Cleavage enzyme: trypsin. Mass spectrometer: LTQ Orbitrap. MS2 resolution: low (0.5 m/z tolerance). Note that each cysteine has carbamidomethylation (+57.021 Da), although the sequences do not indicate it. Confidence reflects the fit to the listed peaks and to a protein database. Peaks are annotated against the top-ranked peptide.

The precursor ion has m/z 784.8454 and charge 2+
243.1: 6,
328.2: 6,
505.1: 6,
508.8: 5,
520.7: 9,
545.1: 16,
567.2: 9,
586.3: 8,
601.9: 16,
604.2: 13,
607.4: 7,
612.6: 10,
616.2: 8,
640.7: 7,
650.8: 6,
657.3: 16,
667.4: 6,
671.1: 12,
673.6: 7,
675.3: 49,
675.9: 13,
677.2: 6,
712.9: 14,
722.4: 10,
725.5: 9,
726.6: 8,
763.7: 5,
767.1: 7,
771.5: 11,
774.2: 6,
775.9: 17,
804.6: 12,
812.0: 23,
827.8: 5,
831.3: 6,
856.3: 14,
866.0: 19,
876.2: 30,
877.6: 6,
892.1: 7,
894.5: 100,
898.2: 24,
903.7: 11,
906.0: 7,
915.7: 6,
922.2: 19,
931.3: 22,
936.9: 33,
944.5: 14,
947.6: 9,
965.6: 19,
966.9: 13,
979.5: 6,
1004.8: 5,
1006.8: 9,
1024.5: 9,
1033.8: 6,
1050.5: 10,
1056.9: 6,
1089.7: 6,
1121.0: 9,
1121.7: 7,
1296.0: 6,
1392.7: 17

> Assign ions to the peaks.
mz,ion
243.1,b_3-NH3
505.1,b_6
545.1,y_6
586.3,b_7-H2O
604.2,b_7
616.2,y_7
657.3,b_8-H2O
675.3,b_8
775.9,precursor-H2O^2
856.3,b_9
894.5,y_9
965.6,y_10
1024.5,b_11
1392.7,b_15

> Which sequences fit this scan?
{"STATSGVAT[Phospho]PAPEAASA": 0.99}

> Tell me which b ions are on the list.
b6, b7, b8, b9, b11 and b15.

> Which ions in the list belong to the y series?
y6, y7, y9 and y10.

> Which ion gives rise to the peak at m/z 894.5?
Identity of m/z 894.5: y_9 - the last 9 residues (TPAPEAASA), charge 1+.

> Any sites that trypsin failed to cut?
The peptide contains none.